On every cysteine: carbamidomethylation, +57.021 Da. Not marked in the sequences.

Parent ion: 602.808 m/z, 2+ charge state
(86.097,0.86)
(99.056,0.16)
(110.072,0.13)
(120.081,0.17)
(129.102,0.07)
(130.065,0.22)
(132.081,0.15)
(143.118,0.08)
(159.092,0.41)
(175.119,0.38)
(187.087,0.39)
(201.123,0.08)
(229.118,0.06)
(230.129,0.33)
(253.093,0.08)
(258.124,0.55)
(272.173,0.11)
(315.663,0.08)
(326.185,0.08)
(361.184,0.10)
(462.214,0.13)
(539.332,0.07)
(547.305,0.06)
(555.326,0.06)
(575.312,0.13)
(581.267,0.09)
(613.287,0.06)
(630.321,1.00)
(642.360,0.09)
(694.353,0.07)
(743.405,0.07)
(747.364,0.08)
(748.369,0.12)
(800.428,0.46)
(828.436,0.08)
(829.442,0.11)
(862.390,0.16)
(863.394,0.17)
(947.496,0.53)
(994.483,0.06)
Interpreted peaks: 175.12 [y(1) +R]; 630.32 [y(6)]; 315.66 [y(6)++]; 743.41 [y(7) +L]; 800.43 [y(8) +G]; 947.50 [y(9) +F]; 258.12 [b(2) +AW]; 462.21 [b(4) +FG]; 230.13 [a(2)]; 86.10 [Imm-L/I]; 120.08 [Imm-F]; 159.09 [Imm-W]
Candidate sequences:
* AWFGLPASAER 99%
Modified residues: none
Chemical formula: C56H81N15O15
Monoisotopic mass: 1203.6037 Da
Intensity explained: 61%
Bonds covered: 5 of 10
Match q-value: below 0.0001
Source protein: Glutathionylspermidine synthase pre-ATP-grasp-like domain-containing protein (FRAAL4660, Q0RGT4)
Location: 75-85
Taxon: Frankia alni
Stretches of unproven order: A1-W2, P6-E10
Probable co-eluting peptide: GREVLSWLDGDTIGER, charge 3, m/z 601.64; its peaks: 361.18 [y(3)]; 555.33 [b(5)]; 575.31 [y(5)]; 642.36 [b(6)]; 747.36 [y(7)]; 828.44 [b(7)]; 862.39 [y(8)]

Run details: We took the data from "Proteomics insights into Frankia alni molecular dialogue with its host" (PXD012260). The biological material was derived from Frankia alni ACN14a. Cleavage enzyme: trypsin. The measurements were made on Q Exactive.